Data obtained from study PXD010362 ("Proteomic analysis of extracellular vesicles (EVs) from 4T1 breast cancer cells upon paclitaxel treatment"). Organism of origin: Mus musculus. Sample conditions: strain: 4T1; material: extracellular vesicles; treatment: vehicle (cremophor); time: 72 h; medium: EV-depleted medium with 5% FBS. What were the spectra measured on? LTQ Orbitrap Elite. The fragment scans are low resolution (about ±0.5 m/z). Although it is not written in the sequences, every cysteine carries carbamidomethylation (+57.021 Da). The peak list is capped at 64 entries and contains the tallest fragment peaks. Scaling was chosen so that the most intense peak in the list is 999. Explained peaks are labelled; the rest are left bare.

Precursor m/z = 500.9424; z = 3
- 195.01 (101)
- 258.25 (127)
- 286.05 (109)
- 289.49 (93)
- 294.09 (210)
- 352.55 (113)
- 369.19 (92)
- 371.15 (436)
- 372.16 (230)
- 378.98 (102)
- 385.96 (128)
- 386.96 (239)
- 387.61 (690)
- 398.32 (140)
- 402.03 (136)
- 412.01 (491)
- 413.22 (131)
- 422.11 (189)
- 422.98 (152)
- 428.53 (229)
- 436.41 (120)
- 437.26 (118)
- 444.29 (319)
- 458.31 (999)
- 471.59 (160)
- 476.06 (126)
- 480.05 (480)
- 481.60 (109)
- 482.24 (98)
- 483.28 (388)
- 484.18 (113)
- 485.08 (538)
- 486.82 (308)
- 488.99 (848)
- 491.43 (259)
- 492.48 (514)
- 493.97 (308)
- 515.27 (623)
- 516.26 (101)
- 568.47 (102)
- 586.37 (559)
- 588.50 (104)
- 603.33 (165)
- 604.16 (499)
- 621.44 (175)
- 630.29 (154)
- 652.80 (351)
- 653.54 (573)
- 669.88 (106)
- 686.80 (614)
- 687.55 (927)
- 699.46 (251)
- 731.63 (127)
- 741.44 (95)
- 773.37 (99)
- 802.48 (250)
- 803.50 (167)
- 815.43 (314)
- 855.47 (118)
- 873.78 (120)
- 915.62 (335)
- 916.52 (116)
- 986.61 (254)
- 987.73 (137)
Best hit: no reliable match
Precursor neutral mass: 1499.805 Da